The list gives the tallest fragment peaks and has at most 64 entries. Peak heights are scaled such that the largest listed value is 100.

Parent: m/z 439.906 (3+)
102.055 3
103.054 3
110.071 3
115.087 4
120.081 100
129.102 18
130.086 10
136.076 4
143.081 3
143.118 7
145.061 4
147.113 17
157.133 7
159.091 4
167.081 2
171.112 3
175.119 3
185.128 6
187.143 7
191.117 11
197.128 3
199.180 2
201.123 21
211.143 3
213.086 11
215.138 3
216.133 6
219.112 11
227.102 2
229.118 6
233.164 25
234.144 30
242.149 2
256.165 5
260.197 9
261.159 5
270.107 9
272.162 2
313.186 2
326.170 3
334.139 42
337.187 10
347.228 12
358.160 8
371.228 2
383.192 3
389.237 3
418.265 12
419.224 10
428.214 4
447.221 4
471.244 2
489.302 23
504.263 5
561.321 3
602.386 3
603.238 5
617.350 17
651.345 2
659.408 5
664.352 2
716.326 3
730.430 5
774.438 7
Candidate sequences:
  FADIPN[Deamidated]GLAAISK 0.50
  FADIPN[Deamidated]GLAALSK 0.50
I/L variants: identical fragment masses.
Precursor neutral mass: 1316.696 Da
Identified fragments for the leading candidate:
ion	m/z
internal AA-CO	115.087
imm F	120.081
y1-H2O	129.102
y1-NH3	130.086
internal AA	143.081
internal GL-CO	143.118
y1	147.113
internal LA-CO	157.133
internal GL	171.112
internal LA	185.128
a2	191.117
y4-NH3^2	201.123
internal IP	211.143
internal PN[Deamidated]	213.086
y2-H2O	216.133
b2	219.112
internal DI	229.118
y2	234.144
internal GLA	242.149
internal LAA	256.165
internal PN[Deamidated]G	270.107
internal AIS	272.162
internal GLAA	313.186
internal DIP	326.170
b3	334.139
y3	347.228
internal IPN[Deamidated]G	383.192
y4	418.265
b4	447.221
y5	489.302
y6	602.386
y7	659.408
b7	716.326
y8	774.438

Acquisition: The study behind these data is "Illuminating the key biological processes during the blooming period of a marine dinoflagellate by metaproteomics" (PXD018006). The sample comes from Prorocentrum donghaiense. Conditions of this sample: material: cells (field phytoplankton); setting: coastal sea, dinoflagellate bloom area; extract: tryptic peptides, high-pH reversed-phase fraction. The protease used was trypsin. Instrument and fragmentation method: Q Exactive HF, HCD.